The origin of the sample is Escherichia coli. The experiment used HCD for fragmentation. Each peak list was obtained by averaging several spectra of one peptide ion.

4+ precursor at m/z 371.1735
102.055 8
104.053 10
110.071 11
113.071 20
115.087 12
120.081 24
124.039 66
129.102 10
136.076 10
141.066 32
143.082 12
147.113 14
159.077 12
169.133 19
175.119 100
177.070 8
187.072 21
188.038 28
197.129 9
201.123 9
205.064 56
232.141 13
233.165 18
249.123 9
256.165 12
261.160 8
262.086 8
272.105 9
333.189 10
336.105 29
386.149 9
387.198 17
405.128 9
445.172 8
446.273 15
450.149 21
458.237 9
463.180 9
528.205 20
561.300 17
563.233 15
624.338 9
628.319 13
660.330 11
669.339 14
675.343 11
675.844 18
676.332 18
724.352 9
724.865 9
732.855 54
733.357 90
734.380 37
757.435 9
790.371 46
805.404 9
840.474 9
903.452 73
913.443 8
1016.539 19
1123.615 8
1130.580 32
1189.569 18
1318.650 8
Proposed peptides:
#1 M(ox)GM(ox)NIINDDITGR - 0.99
Mods: oxidation on M1 and oxidation on M3; Cleavages seen: 11 of 12; From protein: Protein/nucleic acid deglycase 1 (hchA, P31658); Species: Escherichia coli
Peaks accounted for: 104.05 M immonium | 141.07 b2-CH4SO+ | 175.12 y1+ | 177.07 a2+ | 205.06 b2+ | 232.14 y2+ | 333.19 y3+ | 446.27 y4+ | 561.30 y5+ | 628.32 b6-CH4SO+ | 676.33 y6+ | 790.37 y7+ | 903.45 y8+ | 1016.54 y9+ | 1130.58 y10+